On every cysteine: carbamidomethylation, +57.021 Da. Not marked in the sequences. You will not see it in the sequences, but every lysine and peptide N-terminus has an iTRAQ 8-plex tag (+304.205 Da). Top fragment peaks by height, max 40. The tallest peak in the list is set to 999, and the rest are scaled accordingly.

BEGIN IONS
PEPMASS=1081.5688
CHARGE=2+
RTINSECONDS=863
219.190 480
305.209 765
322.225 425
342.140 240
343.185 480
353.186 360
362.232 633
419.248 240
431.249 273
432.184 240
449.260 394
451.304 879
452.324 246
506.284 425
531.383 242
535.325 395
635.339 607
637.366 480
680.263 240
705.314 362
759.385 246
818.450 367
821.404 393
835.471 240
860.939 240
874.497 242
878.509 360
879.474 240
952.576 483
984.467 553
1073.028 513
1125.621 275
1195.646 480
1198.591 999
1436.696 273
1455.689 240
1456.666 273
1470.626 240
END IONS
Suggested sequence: GSGEWYVDEQQQK, 0.99
Mods: only the fixed ones
Bonds covered: 8 of 12
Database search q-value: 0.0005
Neutral mass: 2161.123 Da
Residues the ladder does not order: V7-D8, E9-Q10, Q11-K13
Interpreted peaks: 1198.591 b8, 305.209 intact tag, 362.232 b1, 635.339 b4, 984.467 b6, 1073.028 p-NH3(2+), 506.284 b3, 449.260 b2, 821.404 b5, 818.450 y4-NH3, 431.249 b2-H2O, 1455.689 b10

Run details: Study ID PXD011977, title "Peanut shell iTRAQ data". The specimen is from Arachis hypogaea. Experimental condition: run type: fraction series; material: shell; extract: high-pH reversed-phase peptide fraction; itraq channels: mixed treatment conditions. The sample was digested using trypsin. Acquisition instrument: TripleTOF 5600.